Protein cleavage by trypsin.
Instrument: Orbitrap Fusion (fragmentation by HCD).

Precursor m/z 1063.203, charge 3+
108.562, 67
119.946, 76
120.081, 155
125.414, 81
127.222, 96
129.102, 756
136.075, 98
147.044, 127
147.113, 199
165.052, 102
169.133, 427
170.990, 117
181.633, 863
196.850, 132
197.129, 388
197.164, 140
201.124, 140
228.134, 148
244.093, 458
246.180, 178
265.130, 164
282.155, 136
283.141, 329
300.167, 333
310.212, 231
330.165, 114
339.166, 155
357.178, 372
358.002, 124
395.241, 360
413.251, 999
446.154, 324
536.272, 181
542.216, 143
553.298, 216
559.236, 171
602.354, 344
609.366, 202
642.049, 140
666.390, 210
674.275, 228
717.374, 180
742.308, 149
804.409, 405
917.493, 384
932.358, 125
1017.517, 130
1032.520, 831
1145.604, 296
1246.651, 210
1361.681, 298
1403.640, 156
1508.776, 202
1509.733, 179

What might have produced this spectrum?
GNKIPVIENLGATEDQFDTIDLSDNEIVK (99%)

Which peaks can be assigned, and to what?
413.251 (b4), 1032.520 (y9), 129.102 (y1-H2O), 244.093 (internal EN), 169.133 (internal PV-CO), 804.409 (y7), 197.129 (internal PV), 917.493 (y8), 357.178 (internal IEN), 395.241 (b4-H2O), 602.354 (y5), 300.167 (b3), 283.141 (b3-NH3), 446.154 (internal SDNE), 1361.681 (y12), 1145.604 (y10), 310.212 (internal IPV), 553.298 (internal PVIEN), 1246.651 (y11), 609.366 (b6), 147.113 (y1), 717.374 (y6), 246.180 (y2), 339.166 (internal IEN-H2O), 120.081 (imm F), 228.134 (internal NL), 201.124 (internal LS), 282.155 (b3-H2O), 330.165 (internal DTI)

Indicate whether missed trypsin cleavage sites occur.
1 left uncut: after K3.

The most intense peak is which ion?
It is b4 at m/z 413.251: the first 4 residues (GNKI), charge 1+.

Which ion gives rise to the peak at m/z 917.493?
You are looking at y8 at m/z 917.493, which corresponds to the last 8 residues (LSDNEIVK), charge 1+.